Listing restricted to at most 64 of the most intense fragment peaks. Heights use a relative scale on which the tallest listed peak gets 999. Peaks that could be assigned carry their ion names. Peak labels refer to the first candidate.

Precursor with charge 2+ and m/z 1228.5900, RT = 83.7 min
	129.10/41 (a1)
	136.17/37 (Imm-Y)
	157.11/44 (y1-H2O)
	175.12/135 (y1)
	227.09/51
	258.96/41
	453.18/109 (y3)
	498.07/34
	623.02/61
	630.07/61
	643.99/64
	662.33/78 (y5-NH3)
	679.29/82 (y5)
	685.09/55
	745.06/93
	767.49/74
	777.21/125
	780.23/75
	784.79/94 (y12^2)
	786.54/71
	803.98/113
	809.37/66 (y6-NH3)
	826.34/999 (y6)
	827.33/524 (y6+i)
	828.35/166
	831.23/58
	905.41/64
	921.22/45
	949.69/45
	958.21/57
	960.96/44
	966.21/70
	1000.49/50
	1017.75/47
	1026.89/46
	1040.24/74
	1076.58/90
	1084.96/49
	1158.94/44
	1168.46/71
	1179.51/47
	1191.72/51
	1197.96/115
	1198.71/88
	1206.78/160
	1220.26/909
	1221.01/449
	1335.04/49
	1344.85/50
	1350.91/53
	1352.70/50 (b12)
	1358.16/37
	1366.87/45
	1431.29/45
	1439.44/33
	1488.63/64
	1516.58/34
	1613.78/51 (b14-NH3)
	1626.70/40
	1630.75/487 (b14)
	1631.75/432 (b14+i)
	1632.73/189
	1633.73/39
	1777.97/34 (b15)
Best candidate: RFQAQSLGTTYVYDFPEMFR
Confidence: highly likely
PTMs: none; Calculated mass: 2455.1631 Da; Mass error: +1.0 ppm; Cleavages seen: 6 of 19; Protein match: acetyl-CoA carboxylase (LOC108715603, A0A1L8HZX3); Protein positions: 1674-1693; Species: Xenopus laevis; Stretches of unproven order: R1-G8, T9-V12, Y13-D14, P16-E17, M18-F19

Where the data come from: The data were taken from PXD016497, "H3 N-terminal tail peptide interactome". The sample material stems from Xenopus laevis. Experimental condition: material: egg extract; extract: biotinylated H3.3 N-terminal tail peptide pull-down, streptavidin beads. Peptides were generated by digestion with trypsin. The instrument was Orbitrap Fusion, and the fragmentation method was HCD. Fragment masses are of low resolution, good to about 0.5 m/z.